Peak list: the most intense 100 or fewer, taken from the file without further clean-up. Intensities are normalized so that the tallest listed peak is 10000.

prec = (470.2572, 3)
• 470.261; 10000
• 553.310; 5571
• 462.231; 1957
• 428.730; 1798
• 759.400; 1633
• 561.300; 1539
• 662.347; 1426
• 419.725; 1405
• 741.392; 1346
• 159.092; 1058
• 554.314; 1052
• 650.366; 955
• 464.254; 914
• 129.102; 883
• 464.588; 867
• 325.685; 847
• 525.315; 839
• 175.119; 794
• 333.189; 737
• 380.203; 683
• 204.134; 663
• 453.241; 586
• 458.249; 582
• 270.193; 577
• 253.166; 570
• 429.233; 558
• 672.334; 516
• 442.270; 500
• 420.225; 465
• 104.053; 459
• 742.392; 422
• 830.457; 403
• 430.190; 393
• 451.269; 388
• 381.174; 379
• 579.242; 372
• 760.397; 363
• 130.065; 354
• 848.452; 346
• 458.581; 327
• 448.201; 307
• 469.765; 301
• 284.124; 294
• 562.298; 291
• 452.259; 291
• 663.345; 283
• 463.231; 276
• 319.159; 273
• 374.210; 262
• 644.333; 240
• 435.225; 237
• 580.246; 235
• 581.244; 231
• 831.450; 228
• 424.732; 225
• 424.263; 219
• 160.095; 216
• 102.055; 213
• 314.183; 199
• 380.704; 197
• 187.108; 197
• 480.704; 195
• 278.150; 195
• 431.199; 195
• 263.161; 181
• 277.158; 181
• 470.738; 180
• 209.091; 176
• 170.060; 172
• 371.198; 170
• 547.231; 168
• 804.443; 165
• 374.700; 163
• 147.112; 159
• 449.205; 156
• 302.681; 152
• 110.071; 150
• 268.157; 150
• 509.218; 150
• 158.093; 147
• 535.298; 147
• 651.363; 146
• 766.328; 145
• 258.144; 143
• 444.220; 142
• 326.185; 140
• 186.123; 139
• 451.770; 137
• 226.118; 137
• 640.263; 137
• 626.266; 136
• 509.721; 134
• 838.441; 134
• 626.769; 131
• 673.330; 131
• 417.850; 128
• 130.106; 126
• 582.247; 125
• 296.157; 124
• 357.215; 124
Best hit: LRPGEPPTVESAR (secure, 99%)
Mods: none
Elemental formula: C60H101N19O20
Bond coverage: 9 of 12
Measured neutral mass: 1407.750 Da
Order not shown by the fragments: L1-R2, P3-G4, S11-A12
Fragment annotation: imm E at 102.055, y1-NH3 at 158.093, y1 at 175.119, b2-NH3 at 253.166, b2 at 270.193, b5 2+ at 277.158, internal PGE at 284.124, b6 2+ at 325.685, b6 2+ M+1 at 326.185, y3 at 333.189, y7-H2O 2+ at 371.198, b7 2+ at 374.210, y7 2+ at 380.203, y7 2+ M+1 at 380.704, internal PGEP at 381.174, y8-H2O 2+ at 419.725, y8-H2O 2+ M+1 at 420.225, b4 at 424.263, b8 2+ at 424.732, y8 2+ at 428.730, y8 2+ M+1 at 429.233, y4-H2O at 444.220, y4 at 462.231, y4 M+1 at 463.231, precursor-H2O 3+ at 464.254, precursor-H2O 3+ M+1 at 464.588, a5 at 525.315, b5-H2O at 535.298, b5 at 553.310, b5 M+1 at 554.314, y5 at 561.300, y5 M+1 at 562.298, y6-H2O at 644.333, b6 at 650.366, y6 at 662.347, y6 M+1 at 663.345, y7-H2O at 741.392, y7-H2O M+1 at 742.392, y7 at 759.400, y7 M+1 at 760.397, b8-H2O at 830.457, y8-H2O at 838.441

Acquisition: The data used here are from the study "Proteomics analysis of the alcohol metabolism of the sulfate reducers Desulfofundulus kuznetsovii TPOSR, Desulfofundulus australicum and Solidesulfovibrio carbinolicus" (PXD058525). Mid-exponential cells pelleted, sonicated, reduced (DTT), urea-denatured, acrylamide-alkylated, protein aggregation capture on magnetic beads, on-bead trypsin digestion, C8 cleanup; label-free nLC-MS/MS on Orbitrap Exploris 480. Conditions of this sample: organism: Desulfofundulus kuznetsovii; strain: TPOSR; material: cells; genotype: wild type; treatment: electron donor: lactate (control); dose: 20 mM; time: mid-exponential phase; setting: 55 °C. The sample was digested using trypsin. For these measurements the instrument was Orbitrap Exploris 480 and fragmentation was done by HCD.